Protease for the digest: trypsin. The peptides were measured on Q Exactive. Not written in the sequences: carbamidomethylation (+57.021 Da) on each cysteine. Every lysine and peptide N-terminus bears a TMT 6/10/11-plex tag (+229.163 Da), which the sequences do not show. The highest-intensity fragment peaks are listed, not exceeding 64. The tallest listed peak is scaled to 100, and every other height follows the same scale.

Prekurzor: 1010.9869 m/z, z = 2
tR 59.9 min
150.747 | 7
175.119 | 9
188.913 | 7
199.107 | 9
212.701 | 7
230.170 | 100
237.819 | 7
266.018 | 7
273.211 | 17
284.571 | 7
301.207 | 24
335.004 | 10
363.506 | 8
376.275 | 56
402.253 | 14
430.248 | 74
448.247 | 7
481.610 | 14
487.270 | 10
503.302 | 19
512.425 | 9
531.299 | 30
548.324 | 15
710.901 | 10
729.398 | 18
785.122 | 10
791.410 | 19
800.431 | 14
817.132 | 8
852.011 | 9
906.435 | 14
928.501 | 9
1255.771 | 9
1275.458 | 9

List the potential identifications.
  AETPTAAEDDNEGDK 99%

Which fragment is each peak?
199.107: int(TP), 230.170: intact tag, 273.211: a(1), 301.207: b(1), 376.275: y(1), 402.253: a(2), 430.248: b(2), 503.302: a(3), 531.299: b(3), 548.324: y(3), 729.398: b(5), 791.410: y(5), 800.431: b(6), 906.435: y(6)

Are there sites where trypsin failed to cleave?
Zero.

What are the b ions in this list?
b1, b2, b3, b5 and b6.

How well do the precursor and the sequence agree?
m/z calculated: 1010.9892. Resulting error: -2.3 ppm.